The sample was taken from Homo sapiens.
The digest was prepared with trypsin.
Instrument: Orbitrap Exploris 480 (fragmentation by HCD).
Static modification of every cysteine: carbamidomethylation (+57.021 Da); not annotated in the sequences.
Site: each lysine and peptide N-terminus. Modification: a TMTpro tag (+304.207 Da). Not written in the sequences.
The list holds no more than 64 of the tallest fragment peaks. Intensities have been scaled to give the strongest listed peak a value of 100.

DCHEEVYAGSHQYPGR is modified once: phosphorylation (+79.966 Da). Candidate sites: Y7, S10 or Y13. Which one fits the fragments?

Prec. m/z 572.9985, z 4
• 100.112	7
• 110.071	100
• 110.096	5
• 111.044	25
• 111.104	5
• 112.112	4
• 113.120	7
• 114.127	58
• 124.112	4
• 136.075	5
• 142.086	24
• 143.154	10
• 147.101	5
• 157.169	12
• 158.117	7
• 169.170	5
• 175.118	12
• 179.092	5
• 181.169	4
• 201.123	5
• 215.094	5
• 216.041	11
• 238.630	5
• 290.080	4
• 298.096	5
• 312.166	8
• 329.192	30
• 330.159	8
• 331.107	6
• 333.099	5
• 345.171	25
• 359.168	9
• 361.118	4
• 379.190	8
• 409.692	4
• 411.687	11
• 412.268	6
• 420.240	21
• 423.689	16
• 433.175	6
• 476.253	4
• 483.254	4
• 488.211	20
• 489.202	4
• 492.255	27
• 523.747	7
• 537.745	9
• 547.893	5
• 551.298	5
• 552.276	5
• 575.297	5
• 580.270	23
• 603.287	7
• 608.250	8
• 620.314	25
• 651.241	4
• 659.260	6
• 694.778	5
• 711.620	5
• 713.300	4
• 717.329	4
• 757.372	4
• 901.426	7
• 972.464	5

site: Y7 | peptide: DCHEEVY(+79.97)AGSHQYPGR. Y7 fits b7++ at 659.260, y8 at 901.426 and y9 at 972.464; the alternative, S10, fails to. Placement on Y7 fits y6++ at 379.190, y4 at 492.255 and y5 at 620.314; placement on Y13 does not.

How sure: 99%
Marked peaks: 110.071 (imm H), 136.075 (imm Y), 175.118 (y1), 216.041 (imm Y(ph)), 298.096 (CH internal), 312.166 (y3-NH3), 329.192 (y3), 359.168 (b3++), 379.190 (y6++), 420.240 (b1), 423.689 (b4++), 488.211 (b5++), 492.255 (y4), 537.745 (b6++), 552.276 (a2), 580.270 (b2), 603.287 (y5-NH3), 608.250 (y10++), 620.314 (y5), 659.260 (b7++), 694.778 (b8++), 713.300 (y12-H2O++), 717.329 (b3), 757.372 (y6), 901.426 (y8), 972.464 (y9)